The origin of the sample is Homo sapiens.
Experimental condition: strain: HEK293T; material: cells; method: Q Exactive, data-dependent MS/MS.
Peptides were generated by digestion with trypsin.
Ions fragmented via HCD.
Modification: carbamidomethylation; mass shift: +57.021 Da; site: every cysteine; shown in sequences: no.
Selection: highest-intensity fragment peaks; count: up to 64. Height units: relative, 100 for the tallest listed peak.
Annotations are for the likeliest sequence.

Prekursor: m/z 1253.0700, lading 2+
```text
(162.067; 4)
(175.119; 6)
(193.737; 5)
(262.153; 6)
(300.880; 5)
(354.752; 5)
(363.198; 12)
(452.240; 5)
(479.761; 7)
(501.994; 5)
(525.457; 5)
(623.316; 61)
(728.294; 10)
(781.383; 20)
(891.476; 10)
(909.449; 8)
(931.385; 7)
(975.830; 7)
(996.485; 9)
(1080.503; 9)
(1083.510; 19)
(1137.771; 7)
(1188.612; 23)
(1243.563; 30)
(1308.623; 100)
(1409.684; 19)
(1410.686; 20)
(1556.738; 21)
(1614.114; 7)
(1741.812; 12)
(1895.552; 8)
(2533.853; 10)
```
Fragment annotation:
y1 +R: 175.119
y2 +S: 262.153
y3 +T: 363.198
y5 +PY: 623.316
y7 +GT: 781.383
y8 +Q: 909.449
y9 +S: 996.485
y10 +S: 1083.510
y12 +PQ: 1308.623
y13 +T: 1409.684
y14 +F: 1556.738
y16 +GQ: 1741.812
y20^2+: 1080.503
b9-NH3: 931.385
prec-H2O^2+: 1243.563
y13 isotope: 1410.686
ID: QDTPSSFGQFTPQSSQGTPYTSR as its M+1 isotope [medium]; Q(deam)DTPSSFGQFTPQSSQGTPYTSR [very low]
Deamidation and a 13C precursor both add about 1 Da.
Protein's organism: Homo sapiens; Neutral mass: 2504.125 Da (M+1 peak)